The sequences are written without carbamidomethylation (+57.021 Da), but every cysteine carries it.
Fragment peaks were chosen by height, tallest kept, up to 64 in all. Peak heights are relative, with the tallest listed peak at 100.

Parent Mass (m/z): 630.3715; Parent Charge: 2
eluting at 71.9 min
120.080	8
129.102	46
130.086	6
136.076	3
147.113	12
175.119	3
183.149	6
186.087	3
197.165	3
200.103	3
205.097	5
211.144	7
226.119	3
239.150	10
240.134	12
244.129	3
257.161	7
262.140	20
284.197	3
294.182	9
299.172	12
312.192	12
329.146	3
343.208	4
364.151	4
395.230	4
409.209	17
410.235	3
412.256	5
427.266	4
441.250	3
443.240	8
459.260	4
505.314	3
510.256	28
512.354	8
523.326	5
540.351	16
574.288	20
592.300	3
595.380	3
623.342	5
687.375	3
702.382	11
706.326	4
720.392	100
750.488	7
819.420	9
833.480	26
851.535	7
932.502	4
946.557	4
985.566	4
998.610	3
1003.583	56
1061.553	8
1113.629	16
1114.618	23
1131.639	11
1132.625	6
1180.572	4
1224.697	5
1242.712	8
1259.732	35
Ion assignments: 147.113: y1, 262.140: y2, 409.209: y3, 510.256: y4, 623.342: y5, 720.392: y6, 833.480: y7, 946.557: y8, 1003.583: y9, 1131.639: y10, 257.161: b2, 427.266: b4, 540.351: b5, 750.488: b7, 851.535: b8, 998.610: b9, 1113.629: b10, 129.102: y1-18, 130.086: y1-17, 244.129: y2-18, 702.382: y6-18, 985.566: y9-18, 1114.618: y10-17, 239.150: b2-18, 240.134: b2-17, 523.326: b5-17, 512.354: a5, 1259.732: precursor, 183.149: internal-LP-28, 186.087: internal-QG, 211.144: internal-LP, 284.197: internal-GLL, 294.182: internal-PLT-18, 299.172: internal-QGL, 312.192: internal-PLT, 364.151: internal-TFD, 412.256: internal-QGLL, 459.260: internal-PLTF, 574.288: internal-PLTFD, 120.080: imm F
Possible sequences:
1. KQGLLPLTFDK	high, 99%
Calculated mass: 1258.7285 Da
Explained intensity: 85%
Bond coverage: 10 of 10
Source protein: aconitate hydratase (g.37025, A0A1B6G2I2)
Position in protein: 474-484
Order not shown by the fragments: none

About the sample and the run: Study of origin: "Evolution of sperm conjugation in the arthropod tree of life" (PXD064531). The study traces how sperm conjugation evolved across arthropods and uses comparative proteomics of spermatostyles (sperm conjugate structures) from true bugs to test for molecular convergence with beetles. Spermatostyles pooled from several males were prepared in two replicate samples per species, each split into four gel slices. Recorded for this sample: organism: Cuerna striata; material: spermatostyles (pooled from several males); extract: SDS-PAGE gel slice, in-gel tryptic digest; fraction: gel slice 3. Protease: trypsin. The instrument used was Orbitrap Fusion Lumos.